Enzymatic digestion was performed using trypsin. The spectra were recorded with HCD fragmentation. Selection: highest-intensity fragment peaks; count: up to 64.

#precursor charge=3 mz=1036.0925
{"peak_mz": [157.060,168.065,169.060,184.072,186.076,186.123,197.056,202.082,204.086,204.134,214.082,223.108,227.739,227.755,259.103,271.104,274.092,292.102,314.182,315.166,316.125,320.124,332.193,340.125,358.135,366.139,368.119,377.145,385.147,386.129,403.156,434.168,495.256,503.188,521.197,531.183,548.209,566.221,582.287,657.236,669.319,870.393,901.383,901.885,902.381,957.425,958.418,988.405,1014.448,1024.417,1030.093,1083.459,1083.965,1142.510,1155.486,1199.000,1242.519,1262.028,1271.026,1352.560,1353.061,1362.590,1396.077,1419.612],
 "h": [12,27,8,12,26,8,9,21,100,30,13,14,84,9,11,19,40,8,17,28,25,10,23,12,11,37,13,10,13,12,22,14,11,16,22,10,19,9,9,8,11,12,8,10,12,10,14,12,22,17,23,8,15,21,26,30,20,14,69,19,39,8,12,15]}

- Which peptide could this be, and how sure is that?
  SGGNSYGSSGSSYNTGSHGGYGAGSGGSSSYQGK
Estimated confidence: 0.99

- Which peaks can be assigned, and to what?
    1271.026 y28^2
  1353.061 y29^2 13C
  1199.000 y26^2
  204.134 y2
  315.166 y3-17
  1155.486 y25^2
  316.125 b4
  1030.093 p-18^3
  332.193 y3
  403.156 b5
  1014.448 y11
  1142.510 y13
  202.082 b3
  1242.519 y27^2
  1352.560 y29^2
  548.209 b6-18
  314.182 y3-18
  1083.965 y23^2 13C
  1419.612 y16
  958.418 y21^2
  1262.028 y28-18^2
  385.147 b5-18
  902.381 y20^2 13C2
  1396.077 y30^2
  870.393 y9
  386.129 b5-17
  184.072 b3-18
  669.319 y6
  495.256 y4
  259.103 int(GNS)
  901.885 y20^2 13C
  957.425 y10
  582.287 y5
  566.221 b6
  901.383 y20^2
  1362.590 y15
  1083.459 y23^2
  186.123 y2-18